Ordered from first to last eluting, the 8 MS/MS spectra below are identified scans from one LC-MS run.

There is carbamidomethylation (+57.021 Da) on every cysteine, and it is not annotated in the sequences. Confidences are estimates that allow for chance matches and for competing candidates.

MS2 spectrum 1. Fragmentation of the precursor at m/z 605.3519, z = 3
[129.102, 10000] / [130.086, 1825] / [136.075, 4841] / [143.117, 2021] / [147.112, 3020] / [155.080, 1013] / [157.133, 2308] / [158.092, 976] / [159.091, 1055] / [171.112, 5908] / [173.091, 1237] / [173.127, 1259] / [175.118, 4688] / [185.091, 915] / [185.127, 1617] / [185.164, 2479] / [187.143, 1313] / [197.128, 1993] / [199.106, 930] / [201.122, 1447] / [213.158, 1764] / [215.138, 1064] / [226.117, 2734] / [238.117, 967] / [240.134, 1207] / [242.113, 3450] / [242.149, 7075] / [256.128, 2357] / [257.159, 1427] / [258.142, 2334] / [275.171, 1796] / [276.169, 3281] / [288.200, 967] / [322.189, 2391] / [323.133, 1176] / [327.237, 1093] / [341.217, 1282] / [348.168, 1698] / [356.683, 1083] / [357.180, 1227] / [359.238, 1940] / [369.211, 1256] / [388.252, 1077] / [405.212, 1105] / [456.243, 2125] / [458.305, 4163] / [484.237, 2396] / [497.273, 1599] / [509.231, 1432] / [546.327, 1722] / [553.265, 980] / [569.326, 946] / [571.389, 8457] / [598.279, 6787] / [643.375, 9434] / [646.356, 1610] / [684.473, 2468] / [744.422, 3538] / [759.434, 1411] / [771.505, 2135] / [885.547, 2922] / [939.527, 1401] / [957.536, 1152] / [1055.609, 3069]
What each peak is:
147.112 → y1 +K
275.171 → y2 +Q
388.252 → y3 +I
546.327 → y5 +SA
643.375 → y6 +P
322.189 → y6(2+)
744.422 → y7 +T
1055.609 → y10 +PTI
171.112 → b2 +IG
242.149 → b3 +A
759.434 → b7
957.536 → b9 +PT
129.102 → y1-18
130.086 → y1-17
257.159 → y2-18
258.142 → y2-17
939.527 → b9-18
143.117 → a2
238.117 → PSA-18 internal
256.128 → PSA internal
369.211 → PSAI internal
405.212 → FKE internal
456.243 → KEPT internal
497.273 → PSAIQ internal
Possible peptides:
1. IGAIFKEPTITPSAIQK | 99%

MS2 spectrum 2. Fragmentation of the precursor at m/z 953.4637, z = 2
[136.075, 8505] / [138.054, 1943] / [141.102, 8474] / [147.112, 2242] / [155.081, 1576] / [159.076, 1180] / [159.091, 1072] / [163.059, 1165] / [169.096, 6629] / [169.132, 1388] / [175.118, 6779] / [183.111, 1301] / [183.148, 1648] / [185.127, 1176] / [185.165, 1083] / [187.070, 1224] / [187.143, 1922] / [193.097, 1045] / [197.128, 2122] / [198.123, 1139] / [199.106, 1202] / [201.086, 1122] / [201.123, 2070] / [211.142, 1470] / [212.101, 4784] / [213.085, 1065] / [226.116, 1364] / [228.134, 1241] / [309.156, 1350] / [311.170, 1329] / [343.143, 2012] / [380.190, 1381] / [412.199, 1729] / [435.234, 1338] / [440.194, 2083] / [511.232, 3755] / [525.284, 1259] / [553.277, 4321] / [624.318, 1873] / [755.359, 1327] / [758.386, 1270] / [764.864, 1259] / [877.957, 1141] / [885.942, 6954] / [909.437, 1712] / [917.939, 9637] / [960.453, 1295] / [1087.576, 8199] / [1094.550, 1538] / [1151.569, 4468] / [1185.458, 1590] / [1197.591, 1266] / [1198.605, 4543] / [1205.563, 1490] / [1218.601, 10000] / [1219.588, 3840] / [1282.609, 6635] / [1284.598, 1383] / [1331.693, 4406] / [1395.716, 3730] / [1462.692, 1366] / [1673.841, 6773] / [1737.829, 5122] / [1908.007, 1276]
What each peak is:
175.118 → y1 +R
1094.550 → y10
1151.569 → y11 +G
1282.609 → y12 +M
1395.716 → y13 +I
1737.829 → y16 +PNM
917.939 → y17(2+) +P
169.096 → b2 +AP
380.190 → b4 +PN
511.232 → b5 +M
624.318 → b6 +I
755.359 → b7 +M
1087.576 → y11-64
1331.693 → y13-64
885.942 → y17-64(2+)
909.437 → y17-17(2+)
141.102 → a2
309.156 → PPN internal
343.143 → PNM internal
440.194 → PPNM internal
553.277 → PPNMI internal
Possible peptides:
1. APPNMIMGTEAGTM[+15.9949]LTVR | 90%

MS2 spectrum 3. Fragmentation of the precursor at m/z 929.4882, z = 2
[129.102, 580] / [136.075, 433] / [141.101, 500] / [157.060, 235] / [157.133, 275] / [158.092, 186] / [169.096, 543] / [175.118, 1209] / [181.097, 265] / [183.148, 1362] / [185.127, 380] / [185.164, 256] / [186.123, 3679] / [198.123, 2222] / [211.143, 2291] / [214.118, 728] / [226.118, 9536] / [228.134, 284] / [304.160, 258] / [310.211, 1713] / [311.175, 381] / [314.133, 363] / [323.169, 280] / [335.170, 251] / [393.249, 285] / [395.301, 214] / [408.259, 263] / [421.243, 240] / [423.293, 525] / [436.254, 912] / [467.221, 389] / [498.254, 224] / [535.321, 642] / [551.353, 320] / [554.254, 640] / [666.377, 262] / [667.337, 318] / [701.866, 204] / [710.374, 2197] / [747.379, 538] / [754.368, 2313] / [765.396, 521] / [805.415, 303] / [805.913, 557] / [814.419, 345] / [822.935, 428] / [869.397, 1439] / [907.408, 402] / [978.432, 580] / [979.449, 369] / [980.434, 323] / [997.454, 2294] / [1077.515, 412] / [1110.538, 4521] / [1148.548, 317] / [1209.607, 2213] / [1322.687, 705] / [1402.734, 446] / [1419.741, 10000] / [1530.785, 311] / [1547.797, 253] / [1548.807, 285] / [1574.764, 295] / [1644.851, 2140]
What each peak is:
175.118 → y1 +R
304.160 → y2 +E
467.221 → y3 +Y
554.254 → y4 +S
667.337 → y5 +L
754.368 → y6 +S
869.397 → y7 +D
997.454 → y8 +Q
1110.538 → y9 +L
1209.607 → y10 +V
1322.687 → y11 +L
1419.741 → y12 +P
710.374 → y12(2+)
1547.797 → y13 +Q
1644.851 → y14 +P
822.935 → y14(2+)
214.118 → b2 +NV
158.092 → y1-17
979.449 → y8-18
980.434 → y8-17
701.866 → y12-17(2+)
1530.785 → y13-17
765.396 → y13-18(2+)
814.419 → y14-17(2+)
186.123 → a2
183.148 → PL-28 internal
198.123 → PQ-28 internal
211.143 → PL internal
226.118 → PQ internal
310.211 → PLV internal
323.169 → PQP internal
423.293 → PLVL internal
436.254 → PQPL internal
535.321 → PQPLV internal
551.353 → PLVLQ internal
666.377 → PLVLQD internal
136.075 → imm(Y)
1548.807 → y13 iso1
Possible peptides:
1. NVPQPLVLQDSLSYER | 99%

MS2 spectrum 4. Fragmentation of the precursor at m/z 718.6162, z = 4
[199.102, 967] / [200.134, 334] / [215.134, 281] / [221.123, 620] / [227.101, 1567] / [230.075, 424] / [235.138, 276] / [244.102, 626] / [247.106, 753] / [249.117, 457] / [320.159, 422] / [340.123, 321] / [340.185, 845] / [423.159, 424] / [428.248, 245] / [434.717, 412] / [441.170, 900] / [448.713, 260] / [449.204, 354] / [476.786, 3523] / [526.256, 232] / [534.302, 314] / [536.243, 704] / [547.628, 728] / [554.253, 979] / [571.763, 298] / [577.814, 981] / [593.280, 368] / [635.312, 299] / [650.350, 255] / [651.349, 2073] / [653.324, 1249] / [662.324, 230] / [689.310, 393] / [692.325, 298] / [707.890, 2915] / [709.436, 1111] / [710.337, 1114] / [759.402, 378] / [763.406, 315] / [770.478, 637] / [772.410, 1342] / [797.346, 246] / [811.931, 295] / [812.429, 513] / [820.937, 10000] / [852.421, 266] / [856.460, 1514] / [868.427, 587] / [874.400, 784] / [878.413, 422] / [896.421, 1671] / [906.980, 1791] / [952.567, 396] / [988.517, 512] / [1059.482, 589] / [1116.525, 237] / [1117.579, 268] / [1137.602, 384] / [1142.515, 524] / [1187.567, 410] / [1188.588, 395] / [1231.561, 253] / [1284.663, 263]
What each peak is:
709.436 → y7
952.567 → y9 +SR
476.786 → y9(2+)
534.302 → y10(2+) +D
577.814 → y11(2+) +S
651.349 → y12(2+) +F
707.890 → y13(2+) +L
772.410 → y14(2+) +E
820.937 → y15(2+) +P
547.628 → y15(3+)
856.460 → y16(2+) +A
906.980 → y17(2+) +T
988.517 → y18(2+) +Y
340.123 → b3 +SDH
441.170 → b4 +T
554.253 → b5 +I
653.324 → b6 +V
710.337 → b7 +G
896.421 → b8 +W
448.713 → b8(2+)
1059.482 → b9 +Y
1231.561 → b11 +TA
1137.602 → y11-17
1284.663 → y12-17
763.406 → y14-18(2+)
811.931 → y15-18(2+)
812.429 → y15-17(2+)
423.159 → b4-18
536.243 → b5-18
635.312 → b6-18
692.325 → b7-18
878.413 → b8-18
1142.515 → b10-18
571.763 → b10-18(2+)
526.256 → a5
868.427 → a8
227.101 → PE internal
340.185 → PEL internal
689.310 → PELFSD internal
Possible peptides:
1. SDHTIVGWYTAPELFSDSRPGPVALR | 99%

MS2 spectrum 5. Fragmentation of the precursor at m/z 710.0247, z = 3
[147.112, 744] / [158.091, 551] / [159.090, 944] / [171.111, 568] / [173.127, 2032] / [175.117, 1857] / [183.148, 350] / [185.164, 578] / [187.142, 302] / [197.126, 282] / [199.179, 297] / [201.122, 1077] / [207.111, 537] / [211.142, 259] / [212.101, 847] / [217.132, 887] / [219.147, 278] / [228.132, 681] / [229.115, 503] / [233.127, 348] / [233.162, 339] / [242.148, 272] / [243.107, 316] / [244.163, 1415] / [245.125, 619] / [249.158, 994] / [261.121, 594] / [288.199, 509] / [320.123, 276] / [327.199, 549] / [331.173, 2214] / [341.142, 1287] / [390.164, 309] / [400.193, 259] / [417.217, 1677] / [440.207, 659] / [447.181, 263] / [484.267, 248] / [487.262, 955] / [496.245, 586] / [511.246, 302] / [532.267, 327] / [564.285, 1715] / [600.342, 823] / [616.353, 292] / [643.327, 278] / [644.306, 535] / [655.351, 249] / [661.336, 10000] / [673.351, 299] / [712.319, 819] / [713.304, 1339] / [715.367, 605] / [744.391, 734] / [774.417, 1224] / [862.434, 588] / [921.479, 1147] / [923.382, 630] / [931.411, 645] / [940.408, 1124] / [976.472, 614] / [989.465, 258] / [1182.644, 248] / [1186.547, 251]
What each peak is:
175.117 → y1 +R
417.217 → y5
564.285 → y6 +F
661.336 → y7 +P
331.173 → y7(2+)
774.417 → y8 +L
921.479 → y9 +F
158.091 → y1-17
400.193 → y5-17
644.306 → y7-17
249.158 → a2
171.111 → VA internal
183.148 → LP-28 internal
201.122 → EV-28 internal
211.142 → LP internal
212.101 → PN internal
217.132 → PF-28 internal
229.115 → EV internal
233.127 → YP-28 internal
243.107 → GGGA internal
245.125 → PF internal
261.121 → YP internal
341.142 → PNE internal
440.207 → PNEV internal
511.246 → PNEVA internal
Possible peptides:
1. LYPNEVASDFAFLPFGGGAR | 90%

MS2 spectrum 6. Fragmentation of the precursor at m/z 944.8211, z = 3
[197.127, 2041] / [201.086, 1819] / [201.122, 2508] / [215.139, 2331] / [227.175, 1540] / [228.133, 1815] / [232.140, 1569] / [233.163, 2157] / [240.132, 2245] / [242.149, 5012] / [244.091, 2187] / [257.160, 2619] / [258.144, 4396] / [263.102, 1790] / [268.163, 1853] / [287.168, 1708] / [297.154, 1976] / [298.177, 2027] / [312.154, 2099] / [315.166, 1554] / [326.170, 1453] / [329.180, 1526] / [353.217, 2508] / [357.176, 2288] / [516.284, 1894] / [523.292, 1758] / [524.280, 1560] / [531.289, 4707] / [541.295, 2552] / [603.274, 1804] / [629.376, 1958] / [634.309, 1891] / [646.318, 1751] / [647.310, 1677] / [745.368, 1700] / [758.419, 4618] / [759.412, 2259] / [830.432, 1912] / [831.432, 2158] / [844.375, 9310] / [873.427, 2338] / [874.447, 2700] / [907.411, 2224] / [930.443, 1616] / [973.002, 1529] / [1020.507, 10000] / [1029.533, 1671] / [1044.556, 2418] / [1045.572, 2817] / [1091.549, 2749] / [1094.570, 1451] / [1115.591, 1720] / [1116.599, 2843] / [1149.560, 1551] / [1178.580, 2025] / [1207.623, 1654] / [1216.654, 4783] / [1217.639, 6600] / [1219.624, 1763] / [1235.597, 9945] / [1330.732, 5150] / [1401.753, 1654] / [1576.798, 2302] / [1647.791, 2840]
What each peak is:
516.284 → y4
629.376 → y5 +L
758.419 → y6 +E
873.427 → y7 +D
1020.507 → y8 +F
1091.549 → y9 +A
1178.580 → y10 +S
1235.597 → y11 +G
1576.798 → y15
1647.791 → y16 +A
258.144 → b3 +VAS
874.447 → b9
240.132 → b3-18
353.217 → b4-18
228.133 → GGL internal
242.149 → IGA internal
244.091 → GAD internal
315.166 → GLGS internal
329.180 → LGSA internal
357.176 → ELN internal
Possible peptides:
1. VASLIGADM[+15.9949]VLVANGGLGSAFDELNLNR | 90%

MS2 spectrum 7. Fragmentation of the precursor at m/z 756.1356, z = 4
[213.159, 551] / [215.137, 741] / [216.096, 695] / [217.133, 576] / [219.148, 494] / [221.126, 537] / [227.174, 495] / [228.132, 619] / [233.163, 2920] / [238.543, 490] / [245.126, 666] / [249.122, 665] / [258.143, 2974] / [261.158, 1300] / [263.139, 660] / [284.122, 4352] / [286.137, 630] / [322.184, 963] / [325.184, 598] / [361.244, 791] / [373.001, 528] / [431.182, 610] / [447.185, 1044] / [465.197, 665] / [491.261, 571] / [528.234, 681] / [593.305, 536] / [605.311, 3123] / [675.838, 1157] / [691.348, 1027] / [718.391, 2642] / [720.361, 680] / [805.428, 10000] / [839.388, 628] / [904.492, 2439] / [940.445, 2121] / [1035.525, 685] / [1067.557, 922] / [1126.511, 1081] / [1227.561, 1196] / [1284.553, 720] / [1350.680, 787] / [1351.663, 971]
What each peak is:
361.244 → y3 +TIK
605.311 → y5 +ED
718.391 → y6 +L
805.428 → y7 +S
904.492 → y8 +V
1067.557 → y9 +Y
1350.680 → y12 +PGE
675.838 → y12(2+)
261.158 → b2 +FL
720.361 → b6
233.163 → a2
215.137 → TI internal
216.096 → SQ internal
217.133 → PF-28 internal
221.126 → FT-28 internal
245.126 → PF internal
249.122 → FT internal
263.139 → YV internal
284.122 → PGE internal
447.185 → PGEY internal
491.261 → PFFV internal
Possible peptides:
1. FLSQPFFVAEIFTGSPGEYVSLEDTIK | 90%

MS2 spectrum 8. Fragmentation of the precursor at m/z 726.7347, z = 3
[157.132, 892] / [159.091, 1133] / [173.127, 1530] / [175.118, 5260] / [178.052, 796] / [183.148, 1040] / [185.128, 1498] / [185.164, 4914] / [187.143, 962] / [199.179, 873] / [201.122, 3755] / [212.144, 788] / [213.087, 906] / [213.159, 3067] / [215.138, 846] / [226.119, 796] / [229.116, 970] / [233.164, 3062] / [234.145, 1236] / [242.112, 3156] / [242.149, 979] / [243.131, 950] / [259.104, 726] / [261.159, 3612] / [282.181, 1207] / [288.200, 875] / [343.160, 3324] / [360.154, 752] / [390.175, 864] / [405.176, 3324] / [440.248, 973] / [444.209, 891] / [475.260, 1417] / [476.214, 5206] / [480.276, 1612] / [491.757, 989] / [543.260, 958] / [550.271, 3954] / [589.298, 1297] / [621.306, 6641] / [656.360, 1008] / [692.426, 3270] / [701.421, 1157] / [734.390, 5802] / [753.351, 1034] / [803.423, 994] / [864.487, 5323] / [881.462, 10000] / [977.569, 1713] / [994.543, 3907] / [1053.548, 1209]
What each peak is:
175.118 → y1 +R
550.271 → y4 +NNF
621.306 → y5 +A
734.390 → y6 +L
881.462 → y7 +F
994.543 → y8 +I
213.159 → b2 +VI
656.360 → b6
282.181 → b3-18
1053.548 → b11-18
185.164 → a2
157.132 → AL-28 internal
173.127 → IS-28 internal
185.128 → AL internal
201.122 → IS internal
233.164 → IF-28 internal
242.149 → IQ internal
261.159 → IF internal
343.160 → QDV internal
444.209 → SIQD internal
Possible peptides:
1. VISIQDVSGTALIFLANNFR | 90%

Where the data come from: In terms of species, the sample is from Phaeodactylum tricornutum. The study follows the in vivo localisation of fluorescently tagged iron starvation induced proteins in the diatom Phaeodactylum tricornutum under different iron sources and iron status. A global proteomic analysis compared iron-deficient cells with iron-deficient cells exposed to the siderophore-analogue gallium-desferrichrome (Ga(III)-DFCH) to identify cellular responses to siderophores. Sample details: material: cells. Digestion of the proteins employed trypsin. The mass spectrometer used for acquisition was Q Exactive Plus.